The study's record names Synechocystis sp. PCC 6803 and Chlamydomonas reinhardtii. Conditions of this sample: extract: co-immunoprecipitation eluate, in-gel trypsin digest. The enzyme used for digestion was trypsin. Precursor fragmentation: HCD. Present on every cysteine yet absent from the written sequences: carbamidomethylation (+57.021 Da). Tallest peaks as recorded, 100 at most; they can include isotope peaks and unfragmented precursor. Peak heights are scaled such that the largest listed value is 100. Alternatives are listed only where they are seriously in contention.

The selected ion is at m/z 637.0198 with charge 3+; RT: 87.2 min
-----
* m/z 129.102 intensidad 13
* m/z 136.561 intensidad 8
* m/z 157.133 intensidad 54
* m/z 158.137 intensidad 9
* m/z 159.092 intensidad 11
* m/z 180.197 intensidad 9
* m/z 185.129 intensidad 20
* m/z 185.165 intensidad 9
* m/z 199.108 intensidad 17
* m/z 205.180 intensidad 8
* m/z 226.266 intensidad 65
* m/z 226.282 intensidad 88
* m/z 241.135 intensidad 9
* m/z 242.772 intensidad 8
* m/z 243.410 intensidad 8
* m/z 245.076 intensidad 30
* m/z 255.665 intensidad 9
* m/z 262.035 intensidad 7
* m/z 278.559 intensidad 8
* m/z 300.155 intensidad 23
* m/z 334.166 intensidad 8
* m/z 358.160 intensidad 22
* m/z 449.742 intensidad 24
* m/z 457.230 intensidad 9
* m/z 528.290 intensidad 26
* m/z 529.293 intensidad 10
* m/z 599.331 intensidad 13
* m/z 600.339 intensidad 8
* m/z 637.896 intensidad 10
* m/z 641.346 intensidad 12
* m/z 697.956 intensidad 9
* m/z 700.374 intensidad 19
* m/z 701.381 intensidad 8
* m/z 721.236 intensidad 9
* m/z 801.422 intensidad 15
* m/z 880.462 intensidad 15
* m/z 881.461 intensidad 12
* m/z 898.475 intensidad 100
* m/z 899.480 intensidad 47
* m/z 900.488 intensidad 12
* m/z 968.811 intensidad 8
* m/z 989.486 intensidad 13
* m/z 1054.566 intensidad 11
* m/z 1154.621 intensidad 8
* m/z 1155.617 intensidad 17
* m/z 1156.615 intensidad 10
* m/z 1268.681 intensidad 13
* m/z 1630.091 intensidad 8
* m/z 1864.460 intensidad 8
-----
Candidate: ALDELVITGVPTTAPFHK
Conf.: very high, 99%
Chemical formula: C88H141N21O26 | Explained intensity: 64% | Bond coverage: 10 of 17 | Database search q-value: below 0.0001 | Protein: Biotin carboxylase (CHLRE_08g359350v5, A0A2K3DGE7) | Protein positions: 447-464 | Species: Chlamydomonas reinhardtii | Precursor neutral mass: 1908.038 Da
Peak annotations: 528.290 (y4) | 599.331 (y5) | 700.374 (y6) | 801.422 (y7) | 898.475 (y8) | 449.742 (y8(2+)) | 1054.566 (y10) | 1155.617 (y11) | 1268.681 (y12) | 185.129 (b2) | 300.155 (b3) | 641.346 (b6) | 129.102 (y1-H2O) | 880.462 (y8-H2O) | 157.133 (a2) | 199.108 (int(PT)) | 245.076 (int(DE)) | 358.160 (int(LDE)) | 457.230 (int(DELV)) | 158.137 (a2 M+1) | 529.293 (y4 M+1) | 600.339 (y5 M+1) | 701.381 (y6 M+1) | 881.461 (y8-H2O M+1) | 899.480 (y8 M+1) | 900.488 (y8 M+2) | 1156.615 (y11 M+1)